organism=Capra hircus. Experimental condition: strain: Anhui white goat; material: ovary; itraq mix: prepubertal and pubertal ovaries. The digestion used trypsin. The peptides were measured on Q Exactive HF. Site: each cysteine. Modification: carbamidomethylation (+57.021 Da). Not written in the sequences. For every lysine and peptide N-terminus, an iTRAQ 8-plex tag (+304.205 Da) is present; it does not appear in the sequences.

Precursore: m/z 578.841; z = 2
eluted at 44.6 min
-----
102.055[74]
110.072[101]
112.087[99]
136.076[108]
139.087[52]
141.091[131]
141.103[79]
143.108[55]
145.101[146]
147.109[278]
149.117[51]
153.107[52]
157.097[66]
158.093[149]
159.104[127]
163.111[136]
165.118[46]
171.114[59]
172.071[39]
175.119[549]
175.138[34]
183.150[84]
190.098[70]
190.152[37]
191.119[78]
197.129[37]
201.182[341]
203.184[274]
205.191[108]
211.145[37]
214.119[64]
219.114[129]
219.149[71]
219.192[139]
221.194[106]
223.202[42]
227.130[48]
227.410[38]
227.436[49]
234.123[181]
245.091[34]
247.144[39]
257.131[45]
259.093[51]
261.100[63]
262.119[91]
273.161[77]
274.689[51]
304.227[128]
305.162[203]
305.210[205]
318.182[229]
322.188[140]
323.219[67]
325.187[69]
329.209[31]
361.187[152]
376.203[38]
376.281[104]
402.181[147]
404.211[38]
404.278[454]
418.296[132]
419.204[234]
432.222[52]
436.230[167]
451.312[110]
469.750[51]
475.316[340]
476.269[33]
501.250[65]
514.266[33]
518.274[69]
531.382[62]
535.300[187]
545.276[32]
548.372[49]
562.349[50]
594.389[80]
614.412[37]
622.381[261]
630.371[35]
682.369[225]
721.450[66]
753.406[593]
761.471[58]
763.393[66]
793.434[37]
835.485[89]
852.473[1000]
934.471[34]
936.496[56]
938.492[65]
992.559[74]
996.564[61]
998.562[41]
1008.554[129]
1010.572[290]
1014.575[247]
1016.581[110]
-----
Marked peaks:
175.119,y1
322.188,y2
436.230,y3
535.300,y4
682.369,y5
753.406,y6
404.278,b1
475.316,b2
622.381,b3
721.450,b4
835.485,b5
158.093,y1-NH3
305.162,y2-NH3
419.204,y3-NH3
518.274,y4-NH3
376.281,a1
594.389,a3
318.182,internal AFV
361.187,internal FVN
432.222,internal AFVN
112.087,imm(R-NH3)
305.210,cleaved tag
Likeliest peptide: VAFVNFR
Assignment confidence: 99%
Formula: C48[13C]7H85N14[15N]O12
Theoretical neutral mass: 1155.6707 Da
Matched intensity: 38%
Cleavages seen: 6 of 6
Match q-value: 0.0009
Taxon: Capra hircus
Stretches of unproven order: none